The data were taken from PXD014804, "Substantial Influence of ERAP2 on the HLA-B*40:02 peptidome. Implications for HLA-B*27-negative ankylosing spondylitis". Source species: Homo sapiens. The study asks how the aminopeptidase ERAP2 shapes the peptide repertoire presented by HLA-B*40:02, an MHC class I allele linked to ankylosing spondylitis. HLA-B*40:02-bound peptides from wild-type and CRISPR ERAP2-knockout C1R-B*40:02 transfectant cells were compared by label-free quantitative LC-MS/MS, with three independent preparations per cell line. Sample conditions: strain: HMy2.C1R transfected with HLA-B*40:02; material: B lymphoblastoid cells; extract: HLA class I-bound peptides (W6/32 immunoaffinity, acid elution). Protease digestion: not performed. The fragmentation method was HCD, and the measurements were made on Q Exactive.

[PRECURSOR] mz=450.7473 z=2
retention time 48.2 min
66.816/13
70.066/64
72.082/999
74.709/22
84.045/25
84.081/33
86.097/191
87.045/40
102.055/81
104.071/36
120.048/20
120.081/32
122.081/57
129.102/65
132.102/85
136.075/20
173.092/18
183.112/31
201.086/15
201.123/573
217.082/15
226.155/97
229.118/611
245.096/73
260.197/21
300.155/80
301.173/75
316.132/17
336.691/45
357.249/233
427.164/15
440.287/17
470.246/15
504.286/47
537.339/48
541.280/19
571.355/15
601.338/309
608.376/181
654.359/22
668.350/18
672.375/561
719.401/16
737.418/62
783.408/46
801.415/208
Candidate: VEAPM(+15.99)PKL (high)
Modified residues: oxidation on M5 | Chemical formula: C40H69N9O12S | Mass error: +1.6 ppm | Cleavages seen: 7 of 7 | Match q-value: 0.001 | Source protein: Heat shock protein beta-1 (HSPB1, P04792)
Explained peaks:
  70.066 imm P
  72.082 imm V
  84.045 imm E-H2O
  84.081 imm K-NH3
  86.097 imm L/I
  102.055 imm E
  132.102 y1
  173.092 int(EA-CO)
  201.086 int(EA)
  201.123 a2
  226.155 int(PK)
  229.118 b2
  245.096 int(PM(+15.99))
  260.197 y2
  300.155 b3
  301.173 y5 2+
  316.132 int(APM(+15.99))
  336.691 y6 2+
  357.249 y3
  440.287 y4-CH4SO
  470.246 int(PM(+15.99)PK)
  504.286 y4
  537.339 y5-CH4SO
  601.338 y5
  608.376 y6-CH4SO
  672.375 y6
  737.418 y7-CH4SO
  783.408 y7-H2O
  801.415 y7